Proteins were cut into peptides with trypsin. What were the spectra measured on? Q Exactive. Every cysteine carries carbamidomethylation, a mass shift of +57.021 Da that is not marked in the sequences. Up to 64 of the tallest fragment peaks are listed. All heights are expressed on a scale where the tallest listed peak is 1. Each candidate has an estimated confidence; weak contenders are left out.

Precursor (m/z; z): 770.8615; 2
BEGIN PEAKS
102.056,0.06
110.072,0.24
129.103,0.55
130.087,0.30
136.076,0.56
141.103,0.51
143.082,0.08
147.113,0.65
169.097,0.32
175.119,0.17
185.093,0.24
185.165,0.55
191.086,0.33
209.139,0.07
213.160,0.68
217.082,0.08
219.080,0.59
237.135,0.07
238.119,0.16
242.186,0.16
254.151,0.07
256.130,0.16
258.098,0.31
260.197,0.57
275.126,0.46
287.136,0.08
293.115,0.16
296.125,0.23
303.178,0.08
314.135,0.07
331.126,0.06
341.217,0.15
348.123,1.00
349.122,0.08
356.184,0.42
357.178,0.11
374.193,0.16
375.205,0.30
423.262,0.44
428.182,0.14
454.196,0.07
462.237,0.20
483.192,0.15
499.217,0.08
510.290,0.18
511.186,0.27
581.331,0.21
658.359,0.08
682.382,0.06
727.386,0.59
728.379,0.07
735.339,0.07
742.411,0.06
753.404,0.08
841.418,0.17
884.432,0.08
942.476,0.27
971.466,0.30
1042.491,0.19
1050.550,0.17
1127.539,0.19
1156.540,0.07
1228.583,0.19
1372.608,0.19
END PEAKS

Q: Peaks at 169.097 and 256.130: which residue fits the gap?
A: Gap of 87.033 observed, consistent with residue mass 87.032 for serine (S).

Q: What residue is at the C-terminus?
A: Lysine (K).

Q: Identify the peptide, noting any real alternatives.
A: APSENASDSTASYLK
Assignment confidence: confident, 99%

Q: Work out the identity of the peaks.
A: {"102.056": "E immonium", "129.103": "y1-H2O", "130.087": "y1-NH3", "136.076": "Y immonium", "141.103": "a2", "147.113": "y1", "169.097": "b2", "238.119": "b3-H2O", "242.186": "y2-H2O", "256.130": "b3", "260.197": "y2", "296.125": "int PSE-H2O", "314.135": "int PSE", "331.126": "int SEN", "423.262": "y3", "499.217": "b5", "510.290": "y4", "581.331": "y5", "682.382": "y6", "735.339": "y14²⁺", "884.432": "y8", "971.466": "y9", "1042.491": "y10", "1156.540": "y11", "1372.608": "y13"}

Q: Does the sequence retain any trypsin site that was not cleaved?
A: None were missed.

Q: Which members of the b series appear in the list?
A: b2, b3 and b5.

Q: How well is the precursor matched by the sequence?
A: The calculated value is m/z 770.8599, and the resulting error is +2.1 ppm.

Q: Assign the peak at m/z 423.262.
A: The ion at m/z 423.262 is y3, corresponding to the last 3 residues (YLK), charge 1+.